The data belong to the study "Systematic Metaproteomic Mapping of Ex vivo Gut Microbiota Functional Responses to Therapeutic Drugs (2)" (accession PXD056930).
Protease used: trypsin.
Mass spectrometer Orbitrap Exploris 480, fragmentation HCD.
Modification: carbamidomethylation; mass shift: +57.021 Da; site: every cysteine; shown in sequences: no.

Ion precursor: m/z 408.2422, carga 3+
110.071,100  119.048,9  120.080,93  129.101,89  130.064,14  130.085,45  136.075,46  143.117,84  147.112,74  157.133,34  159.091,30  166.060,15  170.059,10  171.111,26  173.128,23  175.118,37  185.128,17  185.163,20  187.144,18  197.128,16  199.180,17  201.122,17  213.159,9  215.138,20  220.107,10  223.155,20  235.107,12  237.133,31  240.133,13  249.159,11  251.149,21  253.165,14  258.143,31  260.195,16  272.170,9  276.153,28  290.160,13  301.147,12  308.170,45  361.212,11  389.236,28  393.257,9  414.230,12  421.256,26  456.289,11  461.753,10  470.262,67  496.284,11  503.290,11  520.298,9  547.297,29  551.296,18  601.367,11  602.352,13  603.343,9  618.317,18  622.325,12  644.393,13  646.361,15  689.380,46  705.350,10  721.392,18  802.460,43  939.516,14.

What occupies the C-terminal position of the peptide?
K, that is, lysine.

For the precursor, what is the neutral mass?
With 1.00728 as the proton mass, (m/z − 1.00728) × 3 = 1221.705 Da.

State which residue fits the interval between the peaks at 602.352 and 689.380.
Gap of 87.028 observed, consistent with residue mass 87.032 for serine (S).

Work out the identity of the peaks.
y1 147.112, y2 276.153, y3 389.236, y5 602.352, y6 689.380, y7 802.460, y8 939.516, y8²⁺ 470.262, b2 185.128, b4 421.256, y1-H2O 129.101, y1-NH3 130.085, y2-H2O 258.143, y8-NH3²⁺ 461.753, a2 157.133, a4 393.257, int. SNV 301.147, int. AVH 308.170, int. ISNV 414.230, immonium H 110.071

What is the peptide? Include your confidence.
LAVHISNVLEK (confidence 0.99)

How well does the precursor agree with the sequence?
The error is -2.7 ppm relative to the theoretical m/z of 408.2433.

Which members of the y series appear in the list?
y1, y2, y3, y5, y6, y7 and y8.

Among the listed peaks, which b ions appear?
b2 and b4.